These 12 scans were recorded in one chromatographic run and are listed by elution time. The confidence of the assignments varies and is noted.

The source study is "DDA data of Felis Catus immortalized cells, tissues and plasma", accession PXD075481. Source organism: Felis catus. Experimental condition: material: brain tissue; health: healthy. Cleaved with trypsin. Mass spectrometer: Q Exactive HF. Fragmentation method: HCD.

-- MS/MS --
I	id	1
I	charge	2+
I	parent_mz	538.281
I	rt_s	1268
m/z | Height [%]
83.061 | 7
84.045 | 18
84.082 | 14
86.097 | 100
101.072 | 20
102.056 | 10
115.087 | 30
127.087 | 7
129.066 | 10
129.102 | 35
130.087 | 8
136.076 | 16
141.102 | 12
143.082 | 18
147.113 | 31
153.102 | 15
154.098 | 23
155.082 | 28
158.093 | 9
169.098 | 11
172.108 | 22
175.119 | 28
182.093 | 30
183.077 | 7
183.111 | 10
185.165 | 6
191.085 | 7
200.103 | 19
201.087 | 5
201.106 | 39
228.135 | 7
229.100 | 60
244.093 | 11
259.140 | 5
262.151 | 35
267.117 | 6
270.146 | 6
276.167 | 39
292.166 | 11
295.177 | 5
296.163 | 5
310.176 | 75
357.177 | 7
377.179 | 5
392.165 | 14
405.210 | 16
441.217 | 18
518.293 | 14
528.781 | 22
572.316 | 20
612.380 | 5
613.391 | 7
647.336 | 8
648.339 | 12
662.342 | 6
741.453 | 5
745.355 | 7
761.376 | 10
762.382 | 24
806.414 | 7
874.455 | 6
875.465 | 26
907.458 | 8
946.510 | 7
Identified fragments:
ion	m/z
a2	141.102
y1-NH3	158.093
b2	169.098
y1	175.119
y2	262.151
b3	270.146
b4	357.177
y6	572.316
y8	806.414
y9	907.458
Interpretation: APTSFPAAASR [moderate, 75%]; another sequence or form [very weak, 25%]

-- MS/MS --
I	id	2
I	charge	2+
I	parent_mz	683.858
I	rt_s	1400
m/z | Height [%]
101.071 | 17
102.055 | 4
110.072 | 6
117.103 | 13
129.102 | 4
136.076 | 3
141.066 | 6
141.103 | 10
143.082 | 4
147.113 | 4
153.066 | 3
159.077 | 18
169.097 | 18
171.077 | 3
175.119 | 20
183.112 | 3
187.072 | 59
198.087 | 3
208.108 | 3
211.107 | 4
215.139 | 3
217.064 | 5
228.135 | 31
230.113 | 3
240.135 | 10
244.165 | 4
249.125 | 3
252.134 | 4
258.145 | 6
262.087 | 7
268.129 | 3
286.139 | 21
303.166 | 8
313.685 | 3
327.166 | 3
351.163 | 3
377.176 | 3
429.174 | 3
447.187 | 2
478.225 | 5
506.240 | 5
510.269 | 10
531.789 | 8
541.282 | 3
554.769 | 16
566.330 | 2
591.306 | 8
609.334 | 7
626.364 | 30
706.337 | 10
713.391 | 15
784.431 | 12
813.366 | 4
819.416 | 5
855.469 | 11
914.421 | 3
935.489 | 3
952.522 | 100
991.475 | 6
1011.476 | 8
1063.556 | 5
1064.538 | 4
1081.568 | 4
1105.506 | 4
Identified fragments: no ion series assigned
Interpretation: not identified

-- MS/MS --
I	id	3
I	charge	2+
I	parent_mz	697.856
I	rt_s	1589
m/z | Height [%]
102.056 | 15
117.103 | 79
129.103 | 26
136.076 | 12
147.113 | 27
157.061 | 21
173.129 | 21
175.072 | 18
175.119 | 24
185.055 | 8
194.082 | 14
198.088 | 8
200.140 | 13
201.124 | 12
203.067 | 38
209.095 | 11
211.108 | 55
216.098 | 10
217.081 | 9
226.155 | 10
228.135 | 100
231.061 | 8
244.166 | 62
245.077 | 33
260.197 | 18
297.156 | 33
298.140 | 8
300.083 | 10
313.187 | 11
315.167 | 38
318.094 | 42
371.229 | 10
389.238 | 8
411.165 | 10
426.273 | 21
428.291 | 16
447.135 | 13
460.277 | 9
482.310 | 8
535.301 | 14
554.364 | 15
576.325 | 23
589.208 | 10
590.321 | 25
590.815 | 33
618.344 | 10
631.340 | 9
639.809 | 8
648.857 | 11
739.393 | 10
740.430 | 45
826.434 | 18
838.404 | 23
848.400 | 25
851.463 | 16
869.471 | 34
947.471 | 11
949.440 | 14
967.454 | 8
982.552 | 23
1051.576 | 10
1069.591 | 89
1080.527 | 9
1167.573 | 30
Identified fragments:
ion	m/z
immonium E	102.056
y1-H2O	129.103
y1	147.113
a2	200.140
b2-NH3	211.108
y2-H2O	226.155
b2	228.135
y2	244.166
b3-H2O	297.156
b3-NH3	298.140
b3	315.167
y10	1167.573
Interpretation: NISEQWPPQAPK [moderate, 70%]; another sequence or form [very weak, 30%]
Further peaks fit a co-eluting peptide: SDDEVDDSAAELK (2+, m/z 697.30): b2 203.067, y2 260.197, b3 318.094, y3 389.238, b4 447.135, y4 460.277, y6 618.344, y8 848.400, y9 947.471

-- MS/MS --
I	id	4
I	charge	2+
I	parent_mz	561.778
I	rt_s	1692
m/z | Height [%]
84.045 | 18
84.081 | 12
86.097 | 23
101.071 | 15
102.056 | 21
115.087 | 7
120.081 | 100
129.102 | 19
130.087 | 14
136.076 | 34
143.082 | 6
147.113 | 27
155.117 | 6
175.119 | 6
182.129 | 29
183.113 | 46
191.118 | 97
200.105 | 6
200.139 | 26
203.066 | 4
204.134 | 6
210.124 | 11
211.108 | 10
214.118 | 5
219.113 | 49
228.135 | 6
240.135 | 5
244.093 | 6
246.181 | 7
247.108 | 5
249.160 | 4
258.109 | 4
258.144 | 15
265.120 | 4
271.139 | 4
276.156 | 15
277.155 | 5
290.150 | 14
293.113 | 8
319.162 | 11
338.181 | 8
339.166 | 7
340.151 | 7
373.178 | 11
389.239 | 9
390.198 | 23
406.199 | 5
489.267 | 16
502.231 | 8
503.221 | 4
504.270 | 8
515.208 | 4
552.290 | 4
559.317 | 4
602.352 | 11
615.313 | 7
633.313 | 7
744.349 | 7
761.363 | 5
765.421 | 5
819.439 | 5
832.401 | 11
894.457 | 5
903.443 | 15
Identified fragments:
ion	m/z
immonium E-H2O	84.045
immonium K-NH3	84.081
immonium L/I	86.097
immonium Q	101.071
immonium E	102.056
AA-CO internal	115.087
immonium F	120.081
y1-H2O	129.102
y1-NH3	130.087
AA internal	143.082
y1	147.113
a2	191.118
AQ internal	200.105
b2	219.113
QE internal	258.109
y2-H2O	258.144
AAQ internal	271.139
y2	276.156
b3	290.150
y3	389.239
y4	504.270
y5	633.313
y6-NH3	744.349
y6	761.363
y7	832.401
y8	903.443
Interpretation: AFAAQEDLEK isolated at M+1 [strong, 90%]
Further peaks fit a co-eluting peptide: QVEYLVNEK (2+, m/z 561.29): b2 228.135, y3 390.198, y4 489.267, y5 602.352, y7 894.457

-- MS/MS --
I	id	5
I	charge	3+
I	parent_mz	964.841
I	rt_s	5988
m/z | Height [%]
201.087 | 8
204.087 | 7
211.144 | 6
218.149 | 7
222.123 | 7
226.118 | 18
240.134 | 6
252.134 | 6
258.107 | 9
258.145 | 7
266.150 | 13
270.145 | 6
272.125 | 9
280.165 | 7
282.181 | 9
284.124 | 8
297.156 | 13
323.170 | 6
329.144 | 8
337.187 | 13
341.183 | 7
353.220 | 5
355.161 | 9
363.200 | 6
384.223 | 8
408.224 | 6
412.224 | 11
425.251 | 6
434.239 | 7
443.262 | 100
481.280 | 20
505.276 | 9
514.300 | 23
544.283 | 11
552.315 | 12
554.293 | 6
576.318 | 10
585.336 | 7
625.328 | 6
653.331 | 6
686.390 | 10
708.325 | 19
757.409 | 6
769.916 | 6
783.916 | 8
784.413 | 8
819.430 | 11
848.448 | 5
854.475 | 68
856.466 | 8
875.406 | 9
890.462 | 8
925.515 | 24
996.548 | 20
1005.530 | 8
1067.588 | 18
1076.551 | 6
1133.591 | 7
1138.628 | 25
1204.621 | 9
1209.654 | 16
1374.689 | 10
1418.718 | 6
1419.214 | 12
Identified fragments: no ion series assigned
Interpretation: unknown

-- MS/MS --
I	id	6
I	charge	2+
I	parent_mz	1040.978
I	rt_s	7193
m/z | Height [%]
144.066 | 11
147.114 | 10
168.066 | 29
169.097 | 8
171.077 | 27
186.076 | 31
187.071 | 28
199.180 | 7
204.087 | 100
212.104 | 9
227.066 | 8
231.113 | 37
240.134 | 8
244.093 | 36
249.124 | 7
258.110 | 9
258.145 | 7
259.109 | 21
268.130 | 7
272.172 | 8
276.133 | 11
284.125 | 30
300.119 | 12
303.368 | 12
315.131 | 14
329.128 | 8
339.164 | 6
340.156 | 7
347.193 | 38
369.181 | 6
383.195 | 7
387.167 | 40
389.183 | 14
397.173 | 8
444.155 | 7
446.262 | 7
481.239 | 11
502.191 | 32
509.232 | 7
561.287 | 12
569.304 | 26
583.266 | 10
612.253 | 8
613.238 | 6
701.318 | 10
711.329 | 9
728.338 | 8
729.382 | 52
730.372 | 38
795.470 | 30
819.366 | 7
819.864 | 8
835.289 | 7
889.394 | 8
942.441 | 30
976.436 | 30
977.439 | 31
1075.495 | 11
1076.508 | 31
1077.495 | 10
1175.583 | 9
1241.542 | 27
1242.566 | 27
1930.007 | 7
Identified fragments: no ion series assigned
Interpretation: no reliable match
Part of the spectrum fits: EFQDAGEQVVSC(cam)PADVAEK (2+, m/z 1039.98): y1 147.114, y3 347.193, y4 446.262, y5 561.287, y7 729.382, y9 976.436

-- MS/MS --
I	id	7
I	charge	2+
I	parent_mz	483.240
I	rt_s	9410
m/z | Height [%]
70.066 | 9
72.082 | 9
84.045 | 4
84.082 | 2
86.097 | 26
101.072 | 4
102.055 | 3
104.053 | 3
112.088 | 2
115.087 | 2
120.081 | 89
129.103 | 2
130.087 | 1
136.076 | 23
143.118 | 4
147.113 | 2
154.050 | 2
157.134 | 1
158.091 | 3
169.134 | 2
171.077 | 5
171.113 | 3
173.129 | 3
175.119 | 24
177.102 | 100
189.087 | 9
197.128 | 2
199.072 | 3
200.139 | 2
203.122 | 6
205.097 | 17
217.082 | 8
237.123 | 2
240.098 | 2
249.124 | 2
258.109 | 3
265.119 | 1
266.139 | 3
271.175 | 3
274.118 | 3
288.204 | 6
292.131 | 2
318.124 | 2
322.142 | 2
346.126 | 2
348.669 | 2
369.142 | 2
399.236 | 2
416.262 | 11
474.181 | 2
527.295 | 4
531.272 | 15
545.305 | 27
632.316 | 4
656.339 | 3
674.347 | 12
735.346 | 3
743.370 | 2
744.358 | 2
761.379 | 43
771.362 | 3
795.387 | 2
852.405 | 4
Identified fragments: no ion series assigned
Interpretation: no peptide assigned

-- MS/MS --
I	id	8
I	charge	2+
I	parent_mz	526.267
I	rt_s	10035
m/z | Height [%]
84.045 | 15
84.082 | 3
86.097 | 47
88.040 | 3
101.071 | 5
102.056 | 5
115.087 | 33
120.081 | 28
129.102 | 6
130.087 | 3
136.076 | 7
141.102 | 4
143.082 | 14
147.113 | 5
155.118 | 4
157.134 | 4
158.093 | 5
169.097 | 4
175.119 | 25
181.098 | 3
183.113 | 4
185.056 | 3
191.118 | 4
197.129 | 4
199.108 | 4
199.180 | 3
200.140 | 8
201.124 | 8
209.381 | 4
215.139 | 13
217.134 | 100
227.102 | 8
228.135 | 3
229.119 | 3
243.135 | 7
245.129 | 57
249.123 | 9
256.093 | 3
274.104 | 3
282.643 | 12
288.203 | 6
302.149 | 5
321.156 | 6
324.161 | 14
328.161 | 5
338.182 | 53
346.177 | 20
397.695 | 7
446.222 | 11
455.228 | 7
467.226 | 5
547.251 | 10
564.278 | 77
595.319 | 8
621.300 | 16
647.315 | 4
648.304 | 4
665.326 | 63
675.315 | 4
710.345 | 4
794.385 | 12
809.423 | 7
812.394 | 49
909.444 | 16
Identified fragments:
ion	m/z
immonium E-H2O	84.045
immonium E	102.056
a2	115.087
immonium F	120.081
immonium Y	136.076
AP-CO internal	141.102
b2	143.082
y1-NH3	158.093
AP internal	169.097
y1	175.119
TP-H2O internal	181.098
TP internal	199.108
PF-CO internal	217.134
PE internal	227.102
PF internal	245.129
FT internal	249.123
y4 2+	282.643
y2-NH3	321.156
y5-H2O 2+	324.161
y2	338.182
PFT internal	346.177
y6-H2O 2+	397.695
y7-H2O 2+	446.222
y7 2+	455.228
y3	467.226
y4-NH3	547.251
y4	564.278
y5-H2O	647.315
y5-NH3	648.304
y5	665.326
y6-H2O	794.385
y6	812.394
y7	909.444
Interpretation: AAPFTPEYR [very strong, 99%]

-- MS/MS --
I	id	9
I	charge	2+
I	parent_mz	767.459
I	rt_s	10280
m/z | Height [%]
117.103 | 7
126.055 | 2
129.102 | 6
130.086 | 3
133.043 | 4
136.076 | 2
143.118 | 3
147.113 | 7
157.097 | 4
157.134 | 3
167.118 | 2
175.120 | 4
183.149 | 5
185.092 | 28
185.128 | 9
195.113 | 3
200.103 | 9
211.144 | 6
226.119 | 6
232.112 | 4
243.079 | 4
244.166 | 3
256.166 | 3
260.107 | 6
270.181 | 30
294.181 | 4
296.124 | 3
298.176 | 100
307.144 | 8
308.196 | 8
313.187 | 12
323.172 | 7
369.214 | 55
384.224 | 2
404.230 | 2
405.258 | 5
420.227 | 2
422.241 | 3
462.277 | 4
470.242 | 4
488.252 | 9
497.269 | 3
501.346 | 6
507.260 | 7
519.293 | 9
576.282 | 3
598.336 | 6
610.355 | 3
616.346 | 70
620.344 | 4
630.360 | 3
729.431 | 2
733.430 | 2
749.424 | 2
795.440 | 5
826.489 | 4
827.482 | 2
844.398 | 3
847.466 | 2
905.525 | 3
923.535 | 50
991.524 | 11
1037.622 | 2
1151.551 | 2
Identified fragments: no ion series assigned
Interpretation: not identified

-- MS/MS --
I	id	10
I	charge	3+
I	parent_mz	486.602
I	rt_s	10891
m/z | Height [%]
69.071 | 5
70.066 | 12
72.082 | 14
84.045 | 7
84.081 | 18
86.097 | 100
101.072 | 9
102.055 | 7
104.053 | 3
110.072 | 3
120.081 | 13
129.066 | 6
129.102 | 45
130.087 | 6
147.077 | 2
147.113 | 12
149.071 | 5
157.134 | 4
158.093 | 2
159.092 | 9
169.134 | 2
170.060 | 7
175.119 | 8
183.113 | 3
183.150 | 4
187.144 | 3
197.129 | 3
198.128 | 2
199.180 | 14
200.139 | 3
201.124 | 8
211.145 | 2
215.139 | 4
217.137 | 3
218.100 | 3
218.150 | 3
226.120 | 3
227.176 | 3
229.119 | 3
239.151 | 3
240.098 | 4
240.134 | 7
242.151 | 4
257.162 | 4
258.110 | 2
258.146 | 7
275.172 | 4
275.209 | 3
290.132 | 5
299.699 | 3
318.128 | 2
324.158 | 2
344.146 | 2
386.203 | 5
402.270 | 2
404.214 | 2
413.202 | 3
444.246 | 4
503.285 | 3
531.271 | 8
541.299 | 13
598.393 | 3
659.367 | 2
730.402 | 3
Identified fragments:
ion	m/z
immonium V	72.082
immonium E-H2O	84.045
immonium K-NH3	84.081
immonium L/I	86.097
immonium Q	101.072
immonium E	102.055
y1-H2O	129.102
y1-NH3	130.087
y1	147.113
a2	199.180
b2	227.176
y2-H2O	257.162
y2-NH3	258.146
y2	275.172
DDI internal	344.146
y3-H2O	386.203
y3	404.214
b7-NH3 2+	413.202
y4	503.285
Interpretation: ILEQKDDIVEQK [strong, 90%]

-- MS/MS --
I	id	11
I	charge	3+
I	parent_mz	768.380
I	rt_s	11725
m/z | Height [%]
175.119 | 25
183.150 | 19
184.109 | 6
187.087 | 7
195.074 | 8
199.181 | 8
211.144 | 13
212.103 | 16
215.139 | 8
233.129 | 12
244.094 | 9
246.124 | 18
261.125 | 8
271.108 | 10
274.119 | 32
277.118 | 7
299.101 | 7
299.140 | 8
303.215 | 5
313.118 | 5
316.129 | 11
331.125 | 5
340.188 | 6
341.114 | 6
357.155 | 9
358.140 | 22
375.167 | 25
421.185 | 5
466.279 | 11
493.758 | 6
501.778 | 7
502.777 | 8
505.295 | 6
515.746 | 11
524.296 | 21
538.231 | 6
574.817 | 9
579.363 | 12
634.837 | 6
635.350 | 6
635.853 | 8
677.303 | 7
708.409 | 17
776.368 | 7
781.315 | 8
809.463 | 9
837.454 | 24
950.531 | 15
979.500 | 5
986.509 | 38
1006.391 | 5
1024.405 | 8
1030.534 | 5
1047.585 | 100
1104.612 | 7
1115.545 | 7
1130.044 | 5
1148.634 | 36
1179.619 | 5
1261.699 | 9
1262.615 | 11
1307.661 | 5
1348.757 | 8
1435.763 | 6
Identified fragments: no ion series assigned
Interpretation: no peptide assigned

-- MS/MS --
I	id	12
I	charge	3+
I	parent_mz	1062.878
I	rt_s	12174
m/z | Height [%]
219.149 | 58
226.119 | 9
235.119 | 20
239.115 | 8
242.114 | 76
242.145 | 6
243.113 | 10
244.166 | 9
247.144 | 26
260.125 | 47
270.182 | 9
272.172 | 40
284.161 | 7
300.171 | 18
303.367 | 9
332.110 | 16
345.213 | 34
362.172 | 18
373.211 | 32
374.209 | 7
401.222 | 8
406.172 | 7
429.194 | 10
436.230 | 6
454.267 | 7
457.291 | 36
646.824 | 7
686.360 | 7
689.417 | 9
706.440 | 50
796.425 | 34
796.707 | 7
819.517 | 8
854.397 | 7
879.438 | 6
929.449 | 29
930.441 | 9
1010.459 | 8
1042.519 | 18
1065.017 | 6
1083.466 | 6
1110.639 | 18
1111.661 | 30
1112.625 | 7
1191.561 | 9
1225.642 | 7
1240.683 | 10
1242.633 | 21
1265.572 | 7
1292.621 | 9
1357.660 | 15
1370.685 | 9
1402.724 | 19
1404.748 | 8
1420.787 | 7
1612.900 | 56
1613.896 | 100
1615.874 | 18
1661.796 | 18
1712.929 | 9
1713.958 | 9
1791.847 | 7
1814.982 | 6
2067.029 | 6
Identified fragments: no ion series assigned
Interpretation: no confident match
Part of the spectrum fits: TTGIVMDSGDGVTHTVPIYEGYALPHAILR (3+, m/z 1061.88): b3 260.125, b4 373.211, y6 706.440, y7 819.517, y10 1110.639